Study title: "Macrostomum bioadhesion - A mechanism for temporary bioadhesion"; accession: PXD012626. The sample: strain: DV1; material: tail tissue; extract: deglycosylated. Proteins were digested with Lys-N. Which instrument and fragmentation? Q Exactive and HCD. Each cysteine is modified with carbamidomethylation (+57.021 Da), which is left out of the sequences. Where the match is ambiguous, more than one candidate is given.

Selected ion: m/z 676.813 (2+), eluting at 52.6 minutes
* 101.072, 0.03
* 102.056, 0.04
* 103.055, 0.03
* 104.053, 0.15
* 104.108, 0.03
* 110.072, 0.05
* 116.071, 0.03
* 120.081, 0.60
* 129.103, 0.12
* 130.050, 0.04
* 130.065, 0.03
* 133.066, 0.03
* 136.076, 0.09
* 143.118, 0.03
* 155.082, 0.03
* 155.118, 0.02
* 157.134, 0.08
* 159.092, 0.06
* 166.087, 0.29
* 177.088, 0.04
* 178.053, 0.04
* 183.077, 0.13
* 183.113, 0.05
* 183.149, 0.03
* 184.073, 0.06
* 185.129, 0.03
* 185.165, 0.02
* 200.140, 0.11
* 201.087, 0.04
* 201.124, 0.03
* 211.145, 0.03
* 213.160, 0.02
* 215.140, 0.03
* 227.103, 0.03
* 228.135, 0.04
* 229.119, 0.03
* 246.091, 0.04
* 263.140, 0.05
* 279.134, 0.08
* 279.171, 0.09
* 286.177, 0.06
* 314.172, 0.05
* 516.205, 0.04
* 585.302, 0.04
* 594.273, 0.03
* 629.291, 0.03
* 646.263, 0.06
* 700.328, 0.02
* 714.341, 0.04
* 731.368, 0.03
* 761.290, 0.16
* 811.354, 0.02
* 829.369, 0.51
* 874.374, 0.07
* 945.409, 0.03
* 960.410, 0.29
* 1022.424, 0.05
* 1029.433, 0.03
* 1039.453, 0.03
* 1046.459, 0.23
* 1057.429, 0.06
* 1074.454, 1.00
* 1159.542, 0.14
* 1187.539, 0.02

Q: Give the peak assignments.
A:
y1 +F	166.087
y2 +I	279.171
y8	1039.453
b1 +[Acetyl]-S	130.050
b2 +A	201.087
b3 +I	314.172
b5 +DR	585.302
b6 +E	714.341
b7 +D	829.369
b8 +M	960.410
b9 +N	1074.454
b10 +I	1187.539
b10 2+	594.273
y8-NH3	1022.424
b2-H2O	183.077
b7-H2O	811.354
b9-NH3	1057.429
a1	102.056
a3	286.177
a9	1046.459
a10	1159.542
internal AI-CO	157.134
internal AI	185.129
internal NI-CO	200.140
internal ID-CO	201.124
internal NI	228.135
internal ID	229.119
internal MN	246.091
internal DRED	516.205
imm. M	104.053
imm. F	120.081

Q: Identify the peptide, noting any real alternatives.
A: [Acetyl]-SAIDREDMNIF - very high, 99%

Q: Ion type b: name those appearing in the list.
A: b1, b2, b3, b5, b6, b7, b8, b9 and b10.